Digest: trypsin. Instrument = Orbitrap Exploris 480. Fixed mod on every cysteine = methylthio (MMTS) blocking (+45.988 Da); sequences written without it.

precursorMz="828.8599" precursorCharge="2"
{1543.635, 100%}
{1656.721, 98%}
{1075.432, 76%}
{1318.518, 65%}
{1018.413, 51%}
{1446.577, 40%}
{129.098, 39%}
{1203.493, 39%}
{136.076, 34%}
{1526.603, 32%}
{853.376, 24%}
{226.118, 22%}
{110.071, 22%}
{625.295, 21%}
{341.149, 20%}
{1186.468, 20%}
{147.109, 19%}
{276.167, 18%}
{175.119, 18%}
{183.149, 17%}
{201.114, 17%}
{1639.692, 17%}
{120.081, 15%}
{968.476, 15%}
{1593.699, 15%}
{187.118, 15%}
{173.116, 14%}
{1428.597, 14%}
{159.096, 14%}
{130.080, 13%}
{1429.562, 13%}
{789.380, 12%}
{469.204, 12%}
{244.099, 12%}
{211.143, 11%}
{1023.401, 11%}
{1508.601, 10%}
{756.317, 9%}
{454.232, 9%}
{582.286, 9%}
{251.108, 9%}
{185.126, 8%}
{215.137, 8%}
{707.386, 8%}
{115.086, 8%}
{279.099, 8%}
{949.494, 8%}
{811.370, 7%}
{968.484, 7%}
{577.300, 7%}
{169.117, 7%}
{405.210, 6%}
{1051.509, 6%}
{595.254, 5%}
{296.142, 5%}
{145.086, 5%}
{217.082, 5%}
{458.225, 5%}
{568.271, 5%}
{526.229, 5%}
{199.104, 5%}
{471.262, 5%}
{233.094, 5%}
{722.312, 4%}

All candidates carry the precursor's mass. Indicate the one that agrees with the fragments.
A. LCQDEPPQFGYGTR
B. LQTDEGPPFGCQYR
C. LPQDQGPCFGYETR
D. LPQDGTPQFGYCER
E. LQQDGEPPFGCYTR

LPQDQGPCFGYETR, option C.

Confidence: 99%
What each peak is:
imm(F) 120.081
imm(Y) 136.076
y1 175.119
a2 183.149
b2 211.143
int. PQ 226.118
y2 276.167
y3 405.210
b4 454.232
int. PQDQ 469.204
int. PQDQG 526.229
y4 568.271
b5 582.286
y5 625.295
y8 1018.413
y9 1075.432
y10-NH3 1186.468
y10 1203.493
y11 1318.518
y12-NH3 1429.562
y12 1446.577
y13-NH3 1526.603
y13 1543.635
p 1656.721